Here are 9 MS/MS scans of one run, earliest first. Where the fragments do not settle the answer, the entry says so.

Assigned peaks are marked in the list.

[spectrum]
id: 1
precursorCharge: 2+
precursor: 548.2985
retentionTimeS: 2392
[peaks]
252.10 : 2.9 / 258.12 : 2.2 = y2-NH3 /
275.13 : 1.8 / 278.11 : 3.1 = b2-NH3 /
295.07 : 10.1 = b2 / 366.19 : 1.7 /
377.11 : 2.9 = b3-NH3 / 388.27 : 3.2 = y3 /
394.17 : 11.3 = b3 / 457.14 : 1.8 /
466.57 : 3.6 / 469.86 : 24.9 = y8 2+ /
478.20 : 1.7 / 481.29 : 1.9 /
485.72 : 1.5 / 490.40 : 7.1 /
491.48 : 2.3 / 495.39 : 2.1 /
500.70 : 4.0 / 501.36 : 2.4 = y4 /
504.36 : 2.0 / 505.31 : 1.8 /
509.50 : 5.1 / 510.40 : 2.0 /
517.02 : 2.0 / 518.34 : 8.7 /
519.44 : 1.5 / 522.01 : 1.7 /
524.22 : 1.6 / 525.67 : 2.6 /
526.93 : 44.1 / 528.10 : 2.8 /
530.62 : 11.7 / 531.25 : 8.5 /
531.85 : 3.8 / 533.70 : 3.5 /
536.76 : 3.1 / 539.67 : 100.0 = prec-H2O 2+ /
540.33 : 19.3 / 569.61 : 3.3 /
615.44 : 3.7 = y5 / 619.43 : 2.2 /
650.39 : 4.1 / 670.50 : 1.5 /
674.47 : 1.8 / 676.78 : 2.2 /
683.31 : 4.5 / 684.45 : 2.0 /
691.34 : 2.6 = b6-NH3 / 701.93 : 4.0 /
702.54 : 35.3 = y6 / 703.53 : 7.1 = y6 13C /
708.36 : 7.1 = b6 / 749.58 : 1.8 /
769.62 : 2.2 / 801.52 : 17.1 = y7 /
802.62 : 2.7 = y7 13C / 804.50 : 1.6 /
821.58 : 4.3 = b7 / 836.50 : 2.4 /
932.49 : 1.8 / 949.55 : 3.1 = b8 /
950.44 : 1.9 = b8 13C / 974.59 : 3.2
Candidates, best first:
  (+43.01)-NHVSNILQK | 85%

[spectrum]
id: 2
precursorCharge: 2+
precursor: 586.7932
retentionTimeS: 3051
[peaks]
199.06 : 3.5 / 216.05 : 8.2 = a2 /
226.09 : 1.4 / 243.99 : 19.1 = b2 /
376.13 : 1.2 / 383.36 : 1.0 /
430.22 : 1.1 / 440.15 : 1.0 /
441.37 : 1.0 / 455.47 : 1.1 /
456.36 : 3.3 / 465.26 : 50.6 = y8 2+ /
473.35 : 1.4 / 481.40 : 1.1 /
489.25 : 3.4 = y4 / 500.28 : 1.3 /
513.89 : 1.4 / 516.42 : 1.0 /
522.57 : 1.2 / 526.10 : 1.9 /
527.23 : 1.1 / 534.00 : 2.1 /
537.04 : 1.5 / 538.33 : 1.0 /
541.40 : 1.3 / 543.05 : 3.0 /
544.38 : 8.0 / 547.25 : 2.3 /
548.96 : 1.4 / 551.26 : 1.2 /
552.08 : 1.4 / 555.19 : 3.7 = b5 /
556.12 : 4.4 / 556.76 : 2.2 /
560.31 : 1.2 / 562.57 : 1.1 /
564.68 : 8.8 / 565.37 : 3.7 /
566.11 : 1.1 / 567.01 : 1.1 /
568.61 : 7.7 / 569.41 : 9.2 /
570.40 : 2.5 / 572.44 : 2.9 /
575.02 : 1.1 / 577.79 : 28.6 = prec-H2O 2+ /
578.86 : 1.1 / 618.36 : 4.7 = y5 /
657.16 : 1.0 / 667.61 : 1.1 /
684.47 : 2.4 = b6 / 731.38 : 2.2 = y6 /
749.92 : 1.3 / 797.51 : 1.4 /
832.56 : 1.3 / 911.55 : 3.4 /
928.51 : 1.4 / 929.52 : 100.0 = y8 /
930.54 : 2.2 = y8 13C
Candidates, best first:
  (+57.02)-GEPTLELNDK | 50%
  GE(+57.02)PTLELNDK | 10%
Localization is not certain.

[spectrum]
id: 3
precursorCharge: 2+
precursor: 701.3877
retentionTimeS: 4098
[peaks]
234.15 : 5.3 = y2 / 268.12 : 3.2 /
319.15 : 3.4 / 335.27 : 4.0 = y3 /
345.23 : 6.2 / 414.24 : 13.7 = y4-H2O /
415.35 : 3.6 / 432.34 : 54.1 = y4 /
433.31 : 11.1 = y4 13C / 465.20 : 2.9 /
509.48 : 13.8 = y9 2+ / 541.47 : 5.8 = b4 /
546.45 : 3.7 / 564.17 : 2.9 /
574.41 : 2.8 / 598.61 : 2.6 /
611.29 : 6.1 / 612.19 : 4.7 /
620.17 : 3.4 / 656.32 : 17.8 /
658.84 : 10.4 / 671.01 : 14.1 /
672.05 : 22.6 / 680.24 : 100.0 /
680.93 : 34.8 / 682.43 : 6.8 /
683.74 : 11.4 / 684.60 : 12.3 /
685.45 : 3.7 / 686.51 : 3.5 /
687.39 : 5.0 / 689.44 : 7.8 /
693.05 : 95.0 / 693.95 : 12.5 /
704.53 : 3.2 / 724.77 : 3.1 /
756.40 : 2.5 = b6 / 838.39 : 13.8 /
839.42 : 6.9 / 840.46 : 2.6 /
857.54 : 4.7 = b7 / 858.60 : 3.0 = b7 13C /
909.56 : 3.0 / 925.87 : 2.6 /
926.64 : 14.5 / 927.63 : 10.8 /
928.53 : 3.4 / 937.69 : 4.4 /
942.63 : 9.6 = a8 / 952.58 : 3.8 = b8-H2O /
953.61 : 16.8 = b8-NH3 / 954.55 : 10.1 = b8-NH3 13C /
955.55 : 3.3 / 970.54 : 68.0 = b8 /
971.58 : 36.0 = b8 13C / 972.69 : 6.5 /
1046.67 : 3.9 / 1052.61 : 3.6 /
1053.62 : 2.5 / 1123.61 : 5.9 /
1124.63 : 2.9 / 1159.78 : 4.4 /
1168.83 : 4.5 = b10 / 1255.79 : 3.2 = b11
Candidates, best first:
  (+43.01)-LIDRNTTIPTSK | 80%

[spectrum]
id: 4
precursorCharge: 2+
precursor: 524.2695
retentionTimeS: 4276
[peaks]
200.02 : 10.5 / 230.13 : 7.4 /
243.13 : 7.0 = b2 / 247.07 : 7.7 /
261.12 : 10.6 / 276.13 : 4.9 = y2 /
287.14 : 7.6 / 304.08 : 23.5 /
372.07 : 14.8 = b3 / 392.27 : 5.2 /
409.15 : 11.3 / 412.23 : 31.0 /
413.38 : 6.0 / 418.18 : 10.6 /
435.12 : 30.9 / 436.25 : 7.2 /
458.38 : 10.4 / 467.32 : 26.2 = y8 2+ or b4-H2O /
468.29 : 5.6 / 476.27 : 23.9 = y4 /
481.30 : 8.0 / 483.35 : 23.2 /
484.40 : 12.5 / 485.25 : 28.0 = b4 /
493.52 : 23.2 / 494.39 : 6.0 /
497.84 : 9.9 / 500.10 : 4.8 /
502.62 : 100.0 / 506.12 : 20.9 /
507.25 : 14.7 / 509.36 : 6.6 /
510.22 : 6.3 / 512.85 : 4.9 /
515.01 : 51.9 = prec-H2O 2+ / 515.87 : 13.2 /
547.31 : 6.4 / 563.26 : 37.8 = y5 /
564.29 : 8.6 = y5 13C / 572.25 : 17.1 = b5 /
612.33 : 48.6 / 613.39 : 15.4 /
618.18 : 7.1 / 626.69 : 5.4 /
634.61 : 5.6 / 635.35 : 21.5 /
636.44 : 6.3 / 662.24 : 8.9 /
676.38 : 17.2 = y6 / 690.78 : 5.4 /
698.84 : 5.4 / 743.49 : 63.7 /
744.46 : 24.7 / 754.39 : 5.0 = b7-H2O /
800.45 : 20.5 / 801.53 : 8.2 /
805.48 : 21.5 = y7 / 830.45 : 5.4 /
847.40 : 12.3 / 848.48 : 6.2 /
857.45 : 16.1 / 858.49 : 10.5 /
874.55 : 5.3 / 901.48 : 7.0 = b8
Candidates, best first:
  (+43.01)-AQELSSLEK | 90%

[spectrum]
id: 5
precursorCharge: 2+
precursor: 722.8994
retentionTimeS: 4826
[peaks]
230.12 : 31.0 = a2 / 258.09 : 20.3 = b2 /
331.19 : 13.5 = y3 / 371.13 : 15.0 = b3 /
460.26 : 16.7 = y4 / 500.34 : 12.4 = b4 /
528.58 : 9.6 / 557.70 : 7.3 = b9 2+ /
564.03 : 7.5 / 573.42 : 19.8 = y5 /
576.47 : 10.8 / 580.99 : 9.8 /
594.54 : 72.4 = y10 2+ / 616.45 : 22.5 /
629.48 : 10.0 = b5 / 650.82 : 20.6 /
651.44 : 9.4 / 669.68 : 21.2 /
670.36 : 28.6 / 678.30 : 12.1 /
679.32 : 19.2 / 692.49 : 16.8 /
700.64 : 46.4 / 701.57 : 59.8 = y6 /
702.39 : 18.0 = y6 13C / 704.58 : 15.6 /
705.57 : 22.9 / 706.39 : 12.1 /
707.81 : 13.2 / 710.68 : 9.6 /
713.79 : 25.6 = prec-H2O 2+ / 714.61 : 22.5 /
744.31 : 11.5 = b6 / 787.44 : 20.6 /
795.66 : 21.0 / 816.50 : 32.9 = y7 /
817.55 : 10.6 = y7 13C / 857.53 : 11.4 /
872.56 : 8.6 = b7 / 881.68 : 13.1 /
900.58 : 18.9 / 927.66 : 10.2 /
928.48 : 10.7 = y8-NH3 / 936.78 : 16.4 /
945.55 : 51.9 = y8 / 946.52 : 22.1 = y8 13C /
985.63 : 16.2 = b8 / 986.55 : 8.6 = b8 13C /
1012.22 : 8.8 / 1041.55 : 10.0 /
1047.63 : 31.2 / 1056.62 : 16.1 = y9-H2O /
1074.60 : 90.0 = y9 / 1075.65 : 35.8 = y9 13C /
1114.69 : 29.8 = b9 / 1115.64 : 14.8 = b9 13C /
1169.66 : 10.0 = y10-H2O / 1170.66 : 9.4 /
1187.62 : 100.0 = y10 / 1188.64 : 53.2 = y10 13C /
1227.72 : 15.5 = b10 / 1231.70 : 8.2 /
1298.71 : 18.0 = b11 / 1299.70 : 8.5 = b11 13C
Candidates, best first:
  (+57.02)-SLLEEDKIELAK | 55%

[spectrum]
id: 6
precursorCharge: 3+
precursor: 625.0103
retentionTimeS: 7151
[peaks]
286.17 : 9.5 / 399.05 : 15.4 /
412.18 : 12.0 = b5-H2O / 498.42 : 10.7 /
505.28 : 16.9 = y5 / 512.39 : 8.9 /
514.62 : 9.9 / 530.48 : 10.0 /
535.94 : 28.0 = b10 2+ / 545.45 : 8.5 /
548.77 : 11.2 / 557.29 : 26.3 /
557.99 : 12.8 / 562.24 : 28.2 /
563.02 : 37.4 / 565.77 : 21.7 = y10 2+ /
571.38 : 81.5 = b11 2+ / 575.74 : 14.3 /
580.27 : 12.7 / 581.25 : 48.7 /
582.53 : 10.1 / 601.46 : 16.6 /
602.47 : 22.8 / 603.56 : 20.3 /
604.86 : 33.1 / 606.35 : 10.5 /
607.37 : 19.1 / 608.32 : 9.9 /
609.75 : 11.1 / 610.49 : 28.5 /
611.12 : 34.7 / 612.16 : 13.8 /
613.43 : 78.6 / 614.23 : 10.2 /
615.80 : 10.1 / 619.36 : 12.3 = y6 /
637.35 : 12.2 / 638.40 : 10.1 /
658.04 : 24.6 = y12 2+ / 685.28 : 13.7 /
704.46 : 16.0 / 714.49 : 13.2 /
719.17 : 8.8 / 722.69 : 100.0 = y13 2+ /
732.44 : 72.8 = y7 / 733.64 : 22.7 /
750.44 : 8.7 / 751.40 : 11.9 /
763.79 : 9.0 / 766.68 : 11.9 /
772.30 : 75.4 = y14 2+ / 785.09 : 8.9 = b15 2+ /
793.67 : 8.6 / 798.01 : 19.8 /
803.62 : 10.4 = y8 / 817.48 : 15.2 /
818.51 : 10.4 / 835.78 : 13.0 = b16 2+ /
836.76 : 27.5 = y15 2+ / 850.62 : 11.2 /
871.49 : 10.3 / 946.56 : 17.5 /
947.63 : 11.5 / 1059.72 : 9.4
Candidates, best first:
  GGSEVEALRK(+43.01)ALNSLTGK | 85%

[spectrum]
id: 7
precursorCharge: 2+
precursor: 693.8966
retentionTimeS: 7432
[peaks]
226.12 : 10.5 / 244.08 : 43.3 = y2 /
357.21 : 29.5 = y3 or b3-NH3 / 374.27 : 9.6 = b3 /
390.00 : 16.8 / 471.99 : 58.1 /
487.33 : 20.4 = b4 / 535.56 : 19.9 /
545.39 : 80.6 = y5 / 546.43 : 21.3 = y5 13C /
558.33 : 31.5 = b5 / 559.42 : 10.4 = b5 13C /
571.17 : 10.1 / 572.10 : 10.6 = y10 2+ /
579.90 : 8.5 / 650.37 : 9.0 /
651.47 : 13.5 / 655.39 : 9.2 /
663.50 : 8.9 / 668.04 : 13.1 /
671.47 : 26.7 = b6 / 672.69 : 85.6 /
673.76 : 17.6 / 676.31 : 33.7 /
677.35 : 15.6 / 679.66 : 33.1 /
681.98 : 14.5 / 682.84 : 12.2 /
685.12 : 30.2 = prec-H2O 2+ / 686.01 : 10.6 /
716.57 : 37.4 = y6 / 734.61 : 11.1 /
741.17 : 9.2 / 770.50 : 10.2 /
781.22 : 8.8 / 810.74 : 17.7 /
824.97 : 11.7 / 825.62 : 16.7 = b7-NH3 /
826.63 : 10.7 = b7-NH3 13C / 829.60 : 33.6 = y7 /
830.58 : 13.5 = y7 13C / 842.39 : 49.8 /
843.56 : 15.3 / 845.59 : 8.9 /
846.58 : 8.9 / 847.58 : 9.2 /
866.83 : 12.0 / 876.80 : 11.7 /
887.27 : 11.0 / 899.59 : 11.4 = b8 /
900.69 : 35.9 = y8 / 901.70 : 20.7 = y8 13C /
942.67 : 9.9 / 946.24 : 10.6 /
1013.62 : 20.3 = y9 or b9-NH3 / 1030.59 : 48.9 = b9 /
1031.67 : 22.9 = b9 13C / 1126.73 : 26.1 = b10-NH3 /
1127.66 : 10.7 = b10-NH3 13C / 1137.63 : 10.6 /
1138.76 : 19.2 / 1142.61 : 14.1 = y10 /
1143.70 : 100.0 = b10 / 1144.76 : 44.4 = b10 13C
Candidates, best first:
  MLELAIK(+43.01)GMLPK | 90%

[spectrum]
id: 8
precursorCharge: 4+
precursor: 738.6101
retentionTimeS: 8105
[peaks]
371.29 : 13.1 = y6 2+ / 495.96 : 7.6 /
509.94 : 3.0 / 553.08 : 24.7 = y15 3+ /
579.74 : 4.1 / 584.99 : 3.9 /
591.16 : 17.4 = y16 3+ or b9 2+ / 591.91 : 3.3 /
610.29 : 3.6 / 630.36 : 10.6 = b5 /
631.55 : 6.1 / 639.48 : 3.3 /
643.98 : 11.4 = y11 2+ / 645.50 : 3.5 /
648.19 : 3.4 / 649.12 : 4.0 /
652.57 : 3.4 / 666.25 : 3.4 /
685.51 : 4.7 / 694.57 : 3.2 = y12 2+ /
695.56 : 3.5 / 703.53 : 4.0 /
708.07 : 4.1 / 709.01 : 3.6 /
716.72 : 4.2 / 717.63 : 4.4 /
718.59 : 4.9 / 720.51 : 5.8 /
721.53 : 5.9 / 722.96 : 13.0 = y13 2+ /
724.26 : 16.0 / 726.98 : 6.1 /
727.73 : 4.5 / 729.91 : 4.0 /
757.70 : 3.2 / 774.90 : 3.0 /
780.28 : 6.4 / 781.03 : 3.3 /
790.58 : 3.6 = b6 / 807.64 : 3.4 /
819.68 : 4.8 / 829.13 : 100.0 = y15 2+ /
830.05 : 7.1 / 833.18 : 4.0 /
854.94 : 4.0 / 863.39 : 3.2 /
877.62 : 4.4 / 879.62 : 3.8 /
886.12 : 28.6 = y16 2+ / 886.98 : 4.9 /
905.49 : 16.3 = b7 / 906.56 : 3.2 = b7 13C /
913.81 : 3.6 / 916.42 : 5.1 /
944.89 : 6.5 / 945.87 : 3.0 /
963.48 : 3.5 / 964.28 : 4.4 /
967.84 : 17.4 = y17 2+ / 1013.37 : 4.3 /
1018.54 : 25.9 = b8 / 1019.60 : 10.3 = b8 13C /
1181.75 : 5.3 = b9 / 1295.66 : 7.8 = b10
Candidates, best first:
  (+43.01)-VARFIC(+57.02)DIYNPDGTPFEGDPRNNLK | 75%

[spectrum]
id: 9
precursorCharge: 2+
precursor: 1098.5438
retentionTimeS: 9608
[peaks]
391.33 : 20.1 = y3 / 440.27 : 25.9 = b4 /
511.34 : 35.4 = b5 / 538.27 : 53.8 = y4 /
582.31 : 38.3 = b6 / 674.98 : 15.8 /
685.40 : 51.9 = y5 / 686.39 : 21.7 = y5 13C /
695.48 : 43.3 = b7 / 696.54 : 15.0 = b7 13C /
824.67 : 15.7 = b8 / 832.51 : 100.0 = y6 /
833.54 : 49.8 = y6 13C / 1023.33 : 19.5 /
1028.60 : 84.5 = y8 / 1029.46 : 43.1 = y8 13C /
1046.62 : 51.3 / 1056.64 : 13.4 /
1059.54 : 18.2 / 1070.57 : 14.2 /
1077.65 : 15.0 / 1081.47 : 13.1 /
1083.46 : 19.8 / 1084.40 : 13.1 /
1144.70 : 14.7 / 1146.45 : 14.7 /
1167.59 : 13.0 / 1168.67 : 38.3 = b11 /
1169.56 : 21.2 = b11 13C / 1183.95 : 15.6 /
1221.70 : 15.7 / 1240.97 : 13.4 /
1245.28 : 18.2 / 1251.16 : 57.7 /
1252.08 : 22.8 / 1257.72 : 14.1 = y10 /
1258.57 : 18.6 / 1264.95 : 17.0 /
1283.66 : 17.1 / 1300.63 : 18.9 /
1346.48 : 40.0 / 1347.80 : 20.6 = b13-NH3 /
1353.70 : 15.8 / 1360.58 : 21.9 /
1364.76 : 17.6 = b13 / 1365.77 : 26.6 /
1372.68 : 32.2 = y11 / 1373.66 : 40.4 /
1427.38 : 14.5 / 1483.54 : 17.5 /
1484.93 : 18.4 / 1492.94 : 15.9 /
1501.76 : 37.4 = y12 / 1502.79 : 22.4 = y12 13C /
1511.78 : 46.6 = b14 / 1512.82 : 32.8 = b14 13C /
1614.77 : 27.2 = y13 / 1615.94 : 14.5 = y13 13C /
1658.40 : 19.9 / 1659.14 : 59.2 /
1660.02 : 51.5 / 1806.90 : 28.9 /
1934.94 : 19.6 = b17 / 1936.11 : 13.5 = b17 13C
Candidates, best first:
  (+43.01)-GLLLAAIEDNDPVFFFEDK | 90%

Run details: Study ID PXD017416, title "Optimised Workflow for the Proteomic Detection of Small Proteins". In terms of species, the sample is from Bacillus subtilis subsp. subtilis str. 168. The protein sample was treated with trypsin for digestion. MS2 fragmentation method: CID. Low-resolution MS/MS; allow 0.5 m/z on fragment masses.